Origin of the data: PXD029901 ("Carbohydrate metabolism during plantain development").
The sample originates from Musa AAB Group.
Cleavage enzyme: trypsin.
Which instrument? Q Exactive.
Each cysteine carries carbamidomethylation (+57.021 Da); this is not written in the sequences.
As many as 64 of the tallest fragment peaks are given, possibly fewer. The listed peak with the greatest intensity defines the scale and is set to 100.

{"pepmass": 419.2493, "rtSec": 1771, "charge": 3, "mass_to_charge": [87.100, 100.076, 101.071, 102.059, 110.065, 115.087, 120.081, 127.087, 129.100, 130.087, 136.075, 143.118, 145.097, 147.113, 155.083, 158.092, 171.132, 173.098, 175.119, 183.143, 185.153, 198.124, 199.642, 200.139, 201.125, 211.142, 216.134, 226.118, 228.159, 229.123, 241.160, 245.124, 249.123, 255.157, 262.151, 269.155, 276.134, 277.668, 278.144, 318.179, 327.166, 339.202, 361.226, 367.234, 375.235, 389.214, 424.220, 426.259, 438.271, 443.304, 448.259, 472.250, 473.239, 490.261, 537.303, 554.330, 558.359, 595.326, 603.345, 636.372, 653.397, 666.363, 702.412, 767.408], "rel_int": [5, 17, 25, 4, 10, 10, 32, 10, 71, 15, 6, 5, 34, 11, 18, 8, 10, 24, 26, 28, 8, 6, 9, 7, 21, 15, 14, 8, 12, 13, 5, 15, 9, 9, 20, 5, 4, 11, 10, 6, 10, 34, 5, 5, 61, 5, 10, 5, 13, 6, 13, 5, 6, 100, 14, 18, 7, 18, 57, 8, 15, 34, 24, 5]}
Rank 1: SKPLQVLDLSR - fairly confident
Formula: C55H98N16O17
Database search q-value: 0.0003
From protein: (wild Malaysian banana) hypothetical protein (GSMUA_230460.1, A0A804KIN8)
Location: 235-245
Explained peaks: imm(Q) 101.07, y1-NH3 158.09, y1 175.12, b2-H2O 198.12, b2 216.13, y2-NH3 245.12, y2 262.15, b5-NH3++ 269.16, b5++ 277.67, int(PLQ) 339.20, y3 375.24, int(PLQV) 438.27, y4-H2O 472.25, y4-NH3 473.24, y4 490.26, b5-NH3 537.30, b5 554.33, y5 603.35, b6-NH3 636.37, b6 653.40, y6 702.41